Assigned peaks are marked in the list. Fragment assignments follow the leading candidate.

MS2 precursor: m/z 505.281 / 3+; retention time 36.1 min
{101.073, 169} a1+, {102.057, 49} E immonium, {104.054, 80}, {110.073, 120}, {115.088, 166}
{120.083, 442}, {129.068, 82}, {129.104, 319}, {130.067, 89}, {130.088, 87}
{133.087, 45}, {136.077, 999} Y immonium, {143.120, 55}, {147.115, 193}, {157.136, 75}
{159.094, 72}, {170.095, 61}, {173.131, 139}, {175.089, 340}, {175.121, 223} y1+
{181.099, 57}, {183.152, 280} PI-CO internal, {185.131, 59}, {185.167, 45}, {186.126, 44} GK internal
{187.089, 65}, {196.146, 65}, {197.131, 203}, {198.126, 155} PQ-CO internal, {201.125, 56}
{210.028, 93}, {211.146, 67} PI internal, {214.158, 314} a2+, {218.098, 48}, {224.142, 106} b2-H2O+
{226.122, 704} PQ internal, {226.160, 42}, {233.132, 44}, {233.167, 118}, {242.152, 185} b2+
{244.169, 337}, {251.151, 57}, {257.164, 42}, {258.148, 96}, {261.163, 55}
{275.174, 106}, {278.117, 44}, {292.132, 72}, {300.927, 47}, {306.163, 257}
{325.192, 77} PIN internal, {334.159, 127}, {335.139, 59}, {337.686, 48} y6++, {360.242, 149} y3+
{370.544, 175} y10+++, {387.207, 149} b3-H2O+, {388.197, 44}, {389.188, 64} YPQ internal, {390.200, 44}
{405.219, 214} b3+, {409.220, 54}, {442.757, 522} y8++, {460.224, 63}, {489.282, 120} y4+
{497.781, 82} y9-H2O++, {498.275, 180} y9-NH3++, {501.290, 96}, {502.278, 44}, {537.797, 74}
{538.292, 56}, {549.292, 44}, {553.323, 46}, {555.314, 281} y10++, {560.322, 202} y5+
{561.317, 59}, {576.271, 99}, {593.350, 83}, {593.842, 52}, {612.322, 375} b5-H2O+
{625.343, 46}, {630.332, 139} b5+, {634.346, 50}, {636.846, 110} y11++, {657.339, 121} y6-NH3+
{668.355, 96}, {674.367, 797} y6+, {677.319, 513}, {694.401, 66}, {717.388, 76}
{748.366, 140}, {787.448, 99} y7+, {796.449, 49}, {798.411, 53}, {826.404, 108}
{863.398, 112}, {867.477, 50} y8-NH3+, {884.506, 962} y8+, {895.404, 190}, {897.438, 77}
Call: QLYPQPINAEGKR (confidence 99%)
Modified residues: none
Molecular formula: C67H108N20O20
Calculated mass: 1512.8049 Da
Explained intensity: 54%
Bonds covered: 9 of 12
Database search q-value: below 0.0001

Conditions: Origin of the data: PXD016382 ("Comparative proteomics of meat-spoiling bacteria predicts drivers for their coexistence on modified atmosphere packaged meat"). Sample conditions: material: bacterial cells; medium: meat simulation medium; time: exponential growth phase. Peptides were generated by digestion with trypsin. Note that the data were acquired on Q Exactive HF-X with HCD fragmentation.